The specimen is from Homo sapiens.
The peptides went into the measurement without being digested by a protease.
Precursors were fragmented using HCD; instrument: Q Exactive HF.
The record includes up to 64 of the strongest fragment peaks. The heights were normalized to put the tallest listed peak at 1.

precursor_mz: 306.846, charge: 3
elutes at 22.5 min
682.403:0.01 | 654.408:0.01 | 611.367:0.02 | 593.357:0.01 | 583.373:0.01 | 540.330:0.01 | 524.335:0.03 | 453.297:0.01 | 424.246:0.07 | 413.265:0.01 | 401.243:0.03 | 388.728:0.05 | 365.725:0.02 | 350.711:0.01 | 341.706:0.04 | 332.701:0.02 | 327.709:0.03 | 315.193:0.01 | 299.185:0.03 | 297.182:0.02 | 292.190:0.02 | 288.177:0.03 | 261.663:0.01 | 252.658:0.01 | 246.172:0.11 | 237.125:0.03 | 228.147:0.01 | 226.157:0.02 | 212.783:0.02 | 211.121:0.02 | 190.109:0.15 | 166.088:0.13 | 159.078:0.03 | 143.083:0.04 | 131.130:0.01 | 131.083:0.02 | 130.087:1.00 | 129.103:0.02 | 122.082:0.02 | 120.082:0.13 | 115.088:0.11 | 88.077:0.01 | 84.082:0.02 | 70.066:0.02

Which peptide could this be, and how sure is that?
1. AAARPKSAF (very strong)

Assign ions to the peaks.
70.07 (P immonium), 84.08 (K-NH3 immonium), 115.09 (a2), 120.08 (F immonium), 143.08 (b2), 166.09 (y1), 237.13 (y2), 299.19 (int AAR), 332.70 (b7-H2O^2), 341.71 (b7^2), 388.73 (y7^2), 424.25 (y8^2), 453.30 (int ARPK), 654.41 (a7), 682.40 (b7)

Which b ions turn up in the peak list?
b2 and b7.

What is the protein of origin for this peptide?
Melanoma-associated antigen D1 (MAGED1, Q9Y5V3), residues 70 to 78.

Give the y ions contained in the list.
y1, y2, y7 and y8.

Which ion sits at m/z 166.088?
The signal at m/z 166.088 is annotated y1: the last residue (F), charge 1+.